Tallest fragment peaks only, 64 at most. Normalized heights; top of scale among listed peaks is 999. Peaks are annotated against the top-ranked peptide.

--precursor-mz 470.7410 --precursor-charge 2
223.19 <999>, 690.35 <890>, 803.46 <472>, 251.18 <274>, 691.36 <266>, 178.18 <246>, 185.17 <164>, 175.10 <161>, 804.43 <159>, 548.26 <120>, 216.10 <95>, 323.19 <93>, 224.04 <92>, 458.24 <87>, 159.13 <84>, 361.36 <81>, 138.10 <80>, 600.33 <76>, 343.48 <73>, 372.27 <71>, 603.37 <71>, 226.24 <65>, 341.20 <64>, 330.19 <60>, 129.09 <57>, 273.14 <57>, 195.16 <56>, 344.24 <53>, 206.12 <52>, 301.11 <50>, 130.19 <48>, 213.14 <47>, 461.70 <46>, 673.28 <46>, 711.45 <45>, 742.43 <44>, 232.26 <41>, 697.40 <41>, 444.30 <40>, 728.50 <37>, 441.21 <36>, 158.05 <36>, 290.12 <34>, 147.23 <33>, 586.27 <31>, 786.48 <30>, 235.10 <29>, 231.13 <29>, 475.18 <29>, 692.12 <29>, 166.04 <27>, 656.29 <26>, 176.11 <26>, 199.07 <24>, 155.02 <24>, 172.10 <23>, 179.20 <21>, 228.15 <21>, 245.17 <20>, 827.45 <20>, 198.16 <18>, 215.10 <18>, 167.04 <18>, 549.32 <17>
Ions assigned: y1 +R (175.10), y2 +W (361.36), y3 +N (475.18), y4 +Q (603.37), y5 +S (690.35), y6 +I (803.46), b2 +HI (251.18), y3-17 (458.24), y4-17 (586.27), y6-17 (786.48), a2 (223.19), immonium W (159.13), y5 M+1 (691.36), y6 M+1 (804.43)
Proposed peptide: HISQNWR, almost certain
Elemental formula: C41H61N15O11; Monoisotopic mass: 939.4675 Da; Intensity explained: 58%; Bonds covered: 6 of 6; Protein: Glucose-1-phosphate adenylyltransferase (glgC, A0R2E1); Observed mass: 939.467 Da

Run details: This one is from Mycolicibacterium smegmatis. The proteins had been digested by trypsin. Mass spectrometer: Orbitrap Fusion. MS2 resolution: low (0.5 m/z tolerance).